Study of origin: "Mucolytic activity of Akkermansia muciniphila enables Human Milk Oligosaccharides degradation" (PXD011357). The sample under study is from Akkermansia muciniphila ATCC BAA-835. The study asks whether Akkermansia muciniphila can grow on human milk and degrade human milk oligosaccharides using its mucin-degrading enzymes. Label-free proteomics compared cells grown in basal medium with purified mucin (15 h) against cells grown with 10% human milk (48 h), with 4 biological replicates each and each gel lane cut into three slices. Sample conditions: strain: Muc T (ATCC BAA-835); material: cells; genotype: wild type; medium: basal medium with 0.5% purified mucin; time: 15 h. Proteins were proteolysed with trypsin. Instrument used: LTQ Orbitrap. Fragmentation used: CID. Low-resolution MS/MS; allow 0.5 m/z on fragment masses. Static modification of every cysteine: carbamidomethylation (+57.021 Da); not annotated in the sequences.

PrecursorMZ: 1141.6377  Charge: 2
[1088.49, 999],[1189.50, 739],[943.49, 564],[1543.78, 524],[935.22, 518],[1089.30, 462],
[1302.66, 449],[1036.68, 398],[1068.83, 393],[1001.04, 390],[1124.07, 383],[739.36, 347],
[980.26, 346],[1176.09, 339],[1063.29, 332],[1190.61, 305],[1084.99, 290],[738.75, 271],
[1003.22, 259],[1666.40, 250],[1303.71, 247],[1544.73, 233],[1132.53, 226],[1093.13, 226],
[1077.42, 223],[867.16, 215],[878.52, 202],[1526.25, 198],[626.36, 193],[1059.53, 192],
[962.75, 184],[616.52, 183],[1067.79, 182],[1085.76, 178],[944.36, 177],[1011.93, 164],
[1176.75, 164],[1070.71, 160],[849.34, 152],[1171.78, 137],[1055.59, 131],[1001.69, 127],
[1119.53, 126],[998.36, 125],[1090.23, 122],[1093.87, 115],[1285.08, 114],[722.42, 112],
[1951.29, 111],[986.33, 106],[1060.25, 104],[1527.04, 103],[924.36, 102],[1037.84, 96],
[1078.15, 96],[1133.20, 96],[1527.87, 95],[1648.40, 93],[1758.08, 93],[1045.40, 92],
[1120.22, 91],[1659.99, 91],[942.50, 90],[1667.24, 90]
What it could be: {"IPADQVDQLLTPIFDREAIK": 0.90}
Formula: C103H168N26O32
Calculated monoisotopic mass: 2281.2318 Da
Error: +12.7 ppm
Cleavages seen: 13 of 19
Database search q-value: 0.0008
From protein: Pyruvate, phosphate dikinase (Amuc_1974, B2UNS1)
Protein positions: 392-411
Neutral mass: 2281.261 Da
Residues whose order the peaks leave open: V6-D7, P12-I13, F14-A18
Labelled peaks:
mz,ion
739.36,b7
849.34,b8-18
867.16,b8
878.52,y7
943.49,y16(2+)
980.26,b9
1001.04,y17(2+)
1011.93,b18(2+)
1036.68,y18(2+)
1068.83,b19(2+)
1084.99,y19(2+)
1088.49,y9
1089.30,y9 isotope
1132.53,prec-18(2+)
1189.50,y10
1190.61,y10 isotope
1302.66,y11
1303.71,y11 isotope
1543.78,y13
1544.73,y13 isotope
1758.08,y15